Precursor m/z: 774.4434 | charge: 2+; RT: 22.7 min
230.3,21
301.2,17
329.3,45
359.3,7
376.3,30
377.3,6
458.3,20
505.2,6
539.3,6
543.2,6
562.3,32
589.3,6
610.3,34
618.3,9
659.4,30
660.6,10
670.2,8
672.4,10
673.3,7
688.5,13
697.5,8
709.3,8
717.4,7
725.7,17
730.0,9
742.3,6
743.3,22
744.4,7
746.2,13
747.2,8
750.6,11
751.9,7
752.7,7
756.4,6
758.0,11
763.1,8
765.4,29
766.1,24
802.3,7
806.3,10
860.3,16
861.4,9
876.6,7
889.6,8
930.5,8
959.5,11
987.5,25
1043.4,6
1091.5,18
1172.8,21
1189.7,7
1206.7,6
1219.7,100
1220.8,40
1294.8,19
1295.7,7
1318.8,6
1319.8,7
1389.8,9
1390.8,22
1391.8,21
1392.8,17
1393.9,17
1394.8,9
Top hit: (tmt)-VPYVNSPGEK(tmt) 99%
Elemental formula: C65[13C]8H116N14[15N]2O20; Precursor mass error: -2.5 ppm; Share of listed intensity explained: 52%; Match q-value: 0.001; Measured neutral mass: 1546.872 Da; Stretches of unproven order: P2-Y3
Fragment ions:
376.3 y(1) +K(tmt)
505.2 y(2) +E
562.3 y(3) +G
659.4 y(4) +P
746.2 y(5) +S
860.3 y(6) +N
959.5 y(7) +V
1219.7 y(9) +PY
610.3 y(9)++
329.3 b(1) +(tmt)-V
589.3 b(3) +PY
688.5 b(4) +V
802.3 b(5) +N
889.6 b(6) +S
1043.4 b(8) +PG
1172.8 b(9) +E
359.3 y(1)-NH3
670.2 b(4)-H2O
301.2 a(1)
765.4 parent-H2O++
377.3 y(1) isotope
747.2 y(5) isotope
861.4 y(6) isotope
1220.8 y(9) isotope

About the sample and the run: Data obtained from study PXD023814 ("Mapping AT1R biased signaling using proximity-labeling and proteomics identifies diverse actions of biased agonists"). Taxon: Homo sapiens. The sample was digested using trypsin. Fragmentation method: CID. Fragments were measured at unit resolution, so match them within 0.5 m/z.